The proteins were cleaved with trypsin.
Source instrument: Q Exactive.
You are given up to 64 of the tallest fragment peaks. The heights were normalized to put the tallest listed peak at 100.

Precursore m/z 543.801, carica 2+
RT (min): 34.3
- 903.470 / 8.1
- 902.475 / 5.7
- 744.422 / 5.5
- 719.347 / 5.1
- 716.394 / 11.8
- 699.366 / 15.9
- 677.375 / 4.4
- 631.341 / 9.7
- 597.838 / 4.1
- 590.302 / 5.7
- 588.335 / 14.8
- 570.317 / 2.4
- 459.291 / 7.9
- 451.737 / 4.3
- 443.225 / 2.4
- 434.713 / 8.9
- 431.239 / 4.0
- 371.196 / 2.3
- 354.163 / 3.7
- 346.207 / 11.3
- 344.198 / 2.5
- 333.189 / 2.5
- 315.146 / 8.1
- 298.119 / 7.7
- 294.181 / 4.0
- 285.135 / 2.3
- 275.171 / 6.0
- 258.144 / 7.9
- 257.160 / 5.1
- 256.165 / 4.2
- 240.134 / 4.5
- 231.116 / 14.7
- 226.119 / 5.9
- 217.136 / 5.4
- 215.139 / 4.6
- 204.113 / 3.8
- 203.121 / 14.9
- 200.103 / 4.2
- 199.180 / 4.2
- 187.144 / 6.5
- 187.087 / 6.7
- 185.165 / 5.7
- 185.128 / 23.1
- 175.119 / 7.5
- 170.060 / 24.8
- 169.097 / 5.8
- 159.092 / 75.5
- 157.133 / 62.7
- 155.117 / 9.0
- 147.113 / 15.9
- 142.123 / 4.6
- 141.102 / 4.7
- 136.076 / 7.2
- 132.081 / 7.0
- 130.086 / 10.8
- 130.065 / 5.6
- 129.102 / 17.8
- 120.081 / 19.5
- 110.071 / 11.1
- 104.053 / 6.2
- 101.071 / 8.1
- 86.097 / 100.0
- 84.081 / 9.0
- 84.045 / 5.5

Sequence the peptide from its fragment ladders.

The precursor ion (m/z 543.801, charge 2+) has a neutral mass of 1085.587 Da.

y ions: C-terminus first, starting mass water plus a proton (19.018):
y1 147.113: +128.095 = K
y2 275.171: +128.058 = Q
y3 346.207: +71.036 = A
y4 459.291: +113.084 = L/I
y5 588.335: +129.044 = E
y6 716.394: +128.059 = Q
y7 902.475: +186.081 = W
Taking the last y ion from MH+ leaves 184.12 = a gap that could be A + L/I

That gives <gap 184.12>WQELAQK; these steps do not settle the rest. I and L are not distinguished.

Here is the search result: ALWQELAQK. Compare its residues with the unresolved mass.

- AL: calculated 184.121, observed 184.12
Peptide mass: 1085.587 Da (calculated).

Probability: 99%
Interpreted peaks: 84.05 [immonium E-H2O], 84.08 [immonium K-NH3], 86.10 [immonium L/I], 101.07 [immonium Q], 129.10 [y1-H2O], 130.09 [y1-NH3], 147.11 [y1], 157.13 [a2], 159.09 [immonium W], 185.13 [b2], 200.10 [internal AQ], 257.16 [y2-H2O], 258.14 [y2-NH3], 275.17 [y2], 315.15 [internal WQ], 346.21 [y3], 443.23 [y7-NH3++], 451.74 [y7++], 459.29 [y4], 588.34 [y5], 699.37 [y6-NH3], 716.39 [y6], 902.48 [y7]